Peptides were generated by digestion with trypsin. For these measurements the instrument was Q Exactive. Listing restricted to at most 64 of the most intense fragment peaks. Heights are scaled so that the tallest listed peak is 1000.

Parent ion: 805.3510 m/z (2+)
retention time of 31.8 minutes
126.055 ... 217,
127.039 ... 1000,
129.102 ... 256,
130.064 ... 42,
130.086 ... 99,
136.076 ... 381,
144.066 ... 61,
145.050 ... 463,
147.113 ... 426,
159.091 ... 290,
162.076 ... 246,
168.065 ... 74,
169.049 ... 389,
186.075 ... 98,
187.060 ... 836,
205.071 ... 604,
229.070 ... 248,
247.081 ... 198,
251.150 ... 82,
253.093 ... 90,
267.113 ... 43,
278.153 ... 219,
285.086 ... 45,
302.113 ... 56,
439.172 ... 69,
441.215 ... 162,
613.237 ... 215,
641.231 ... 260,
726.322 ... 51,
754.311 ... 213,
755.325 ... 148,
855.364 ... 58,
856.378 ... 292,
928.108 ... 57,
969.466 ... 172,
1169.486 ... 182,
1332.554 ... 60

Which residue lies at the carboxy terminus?
That is lysine (K).

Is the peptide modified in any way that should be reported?
Modifications to report: none.

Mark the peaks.
y1+	147.113
imm(Y)	136.076
y7+	856.378
imm(W)	159.091
b5+	641.231
y1-H2O+	129.102
y2+	278.153
a5+	613.237
b6+	754.311
b10+	1169.486
y8+	969.466
y3+	441.215
y6+	755.325
y1-NH3+	130.086
int WDH	439.172
b11+	1332.554
b7+	855.364
a6+	726.322

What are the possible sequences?
SDWDHLTGQEYMK
Conf.: 0.99
Other possibilities: none found

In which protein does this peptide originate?
Laccase abr2 (abr2, E9RBR0, Aspergillus fumigatus), residues 172 to 184.

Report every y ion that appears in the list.
y1, y2, y3, y6, y7 and y8.

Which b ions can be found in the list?
b5, b6, b7, b10 and b11.